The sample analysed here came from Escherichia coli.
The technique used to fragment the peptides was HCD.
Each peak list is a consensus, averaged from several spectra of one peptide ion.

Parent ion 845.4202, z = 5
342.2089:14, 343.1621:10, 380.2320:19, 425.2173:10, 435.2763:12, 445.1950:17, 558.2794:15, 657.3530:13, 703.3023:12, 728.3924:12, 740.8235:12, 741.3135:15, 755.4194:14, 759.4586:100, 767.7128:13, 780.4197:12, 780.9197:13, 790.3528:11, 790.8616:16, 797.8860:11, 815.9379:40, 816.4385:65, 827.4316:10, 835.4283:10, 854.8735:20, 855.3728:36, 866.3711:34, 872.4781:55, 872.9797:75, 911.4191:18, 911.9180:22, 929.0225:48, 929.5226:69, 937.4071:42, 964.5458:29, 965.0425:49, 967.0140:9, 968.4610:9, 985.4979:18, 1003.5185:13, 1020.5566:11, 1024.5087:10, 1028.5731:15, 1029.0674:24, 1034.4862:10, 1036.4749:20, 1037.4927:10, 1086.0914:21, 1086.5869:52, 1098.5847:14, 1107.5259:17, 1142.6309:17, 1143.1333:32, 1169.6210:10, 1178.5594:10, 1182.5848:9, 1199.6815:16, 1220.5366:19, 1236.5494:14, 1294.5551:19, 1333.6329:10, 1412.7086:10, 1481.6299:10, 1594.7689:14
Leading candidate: QIADDYQQALRDVVAYAVQN[Deamidated]GIPVPTFAAAVAYYDSYR
Confidence in the match: 0.60
Close rivals: another sequence or form [0.40]
Explained peaks:
y3: 425.2173
y5: 703.3023
y6: 866.3711
y7: 937.4071
y8: 1036.4749
y9: 1107.5259
y10: 1178.5594
y14: 1594.7689
y14(2+): 797.8860
b15-NH3(2+): 835.4283
y8 isotope: 1037.4927